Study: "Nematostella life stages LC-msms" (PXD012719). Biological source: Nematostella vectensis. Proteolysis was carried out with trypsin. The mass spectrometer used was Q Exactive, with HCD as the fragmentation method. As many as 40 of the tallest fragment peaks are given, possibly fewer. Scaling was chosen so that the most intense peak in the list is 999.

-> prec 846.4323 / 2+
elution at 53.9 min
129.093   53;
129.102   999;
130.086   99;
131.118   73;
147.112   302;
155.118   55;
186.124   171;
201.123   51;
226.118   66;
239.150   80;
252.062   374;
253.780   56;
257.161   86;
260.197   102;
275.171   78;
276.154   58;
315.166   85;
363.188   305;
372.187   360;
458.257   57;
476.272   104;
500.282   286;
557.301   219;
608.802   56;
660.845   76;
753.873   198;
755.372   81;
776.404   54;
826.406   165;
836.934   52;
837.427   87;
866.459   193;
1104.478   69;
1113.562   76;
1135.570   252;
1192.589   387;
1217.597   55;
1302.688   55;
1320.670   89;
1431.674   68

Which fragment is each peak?
- 147.112: y1
- 276.154: y2
- 363.188: y3
- 476.272: y4
- 866.459: y8
- 1135.570: y11
- 1192.589: y12
- 1320.670: y13
- 660.845: y13^2+
- 753.873: y15^2+
- 186.124: b2
- 257.161: b3
- 372.187: b4
- 500.282: b5
- 557.301: b6
- 826.406: b9
- 608.802: b13^2+
- 129.102: y1-18
- 130.086: y1-17
- 458.257: y4-18
- 239.150: b3-18
- 837.427: prec-18^2+
- 201.123: internal-LS
- 315.166: internal-KAD

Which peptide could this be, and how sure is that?
GKADKGPGDGFSVLSEK
P(correct): 99%